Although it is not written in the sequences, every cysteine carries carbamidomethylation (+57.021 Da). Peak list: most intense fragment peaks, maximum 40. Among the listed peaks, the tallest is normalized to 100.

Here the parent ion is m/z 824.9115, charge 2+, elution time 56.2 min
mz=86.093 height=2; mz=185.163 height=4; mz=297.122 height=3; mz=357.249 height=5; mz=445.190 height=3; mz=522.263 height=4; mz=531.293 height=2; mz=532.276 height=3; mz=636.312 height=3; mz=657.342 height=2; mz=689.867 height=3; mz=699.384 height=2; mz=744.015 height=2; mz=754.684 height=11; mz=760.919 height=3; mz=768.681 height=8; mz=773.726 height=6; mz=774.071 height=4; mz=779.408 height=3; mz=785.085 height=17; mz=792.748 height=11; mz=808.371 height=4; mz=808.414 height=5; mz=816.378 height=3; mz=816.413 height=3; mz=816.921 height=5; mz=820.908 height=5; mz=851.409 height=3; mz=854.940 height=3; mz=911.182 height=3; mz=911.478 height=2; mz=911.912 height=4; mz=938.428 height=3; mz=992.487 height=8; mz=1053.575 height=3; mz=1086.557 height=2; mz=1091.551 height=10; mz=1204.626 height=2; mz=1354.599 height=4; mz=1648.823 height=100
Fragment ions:
- b4, 445.190
- y4, 522.263
- y5, 636.312
- b6, 657.342
- precursor-NH3^2+, 816.413
- y9, 992.487
- y10, 1091.551
- y11, 1204.626
Peptide call: ESVEIVGDAINPYSR
Reliability: high
Mods: none
Theoretical neutral mass: 1647.8104 Da
Error: -1.2 ppm
Intensity explained: 13%
Bond coverage: 5 of 14
Source protein: A-type ATP synthase subunit B (atpB, A0A1R4A4P9)
Protein positions: 108-122
Protein's organism: Cuniculiplasma divulgatum
Observed mass: 1647.808 Da

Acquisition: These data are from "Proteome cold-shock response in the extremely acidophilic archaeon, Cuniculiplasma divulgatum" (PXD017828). Material from Cuniculiplasma divulgatum was analysed. Digestion of the proteins employed trypsin.